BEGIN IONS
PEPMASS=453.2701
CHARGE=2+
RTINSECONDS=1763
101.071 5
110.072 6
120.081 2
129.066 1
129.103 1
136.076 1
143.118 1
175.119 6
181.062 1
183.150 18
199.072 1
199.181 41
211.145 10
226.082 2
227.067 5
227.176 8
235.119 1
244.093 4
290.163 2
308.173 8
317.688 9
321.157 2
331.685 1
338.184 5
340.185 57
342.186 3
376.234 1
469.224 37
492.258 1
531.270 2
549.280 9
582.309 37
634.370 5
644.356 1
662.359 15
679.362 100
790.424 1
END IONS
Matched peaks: 136.076 imm. Y; 175.119 y1; 183.150 internal IP-CO; 199.181 a2; 211.145 internal IP; 227.176 b2; 321.157 y2-NH3; 338.184 y2; 340.185 y5++; 342.186 internal PLM; 469.224 y3; 582.309 y4; 679.362 y5
Rank 1: LIPLMYR
Confidence: 99%
Alternatives: none close
Chemical formula: C43H72N10O9S
Calculated monoisotopic mass: 904.5204 Da
Precursor error: +5.7 ppm
Measured neutral mass: 904.526 Da

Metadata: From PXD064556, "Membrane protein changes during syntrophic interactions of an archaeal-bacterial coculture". The study covers Nitratidesulfovibrio vulgaris str. Hildenborough and Methanococcus maripaludis S2. Recorded for this sample: material: whole cells; medium: CCMA medium, anaerobic, 37 °C; time: stationary phase. Proteins were subjected to digestion with trypsin. Note that the data were acquired on Orbitrap Exploris 480 with HCD fragmentation.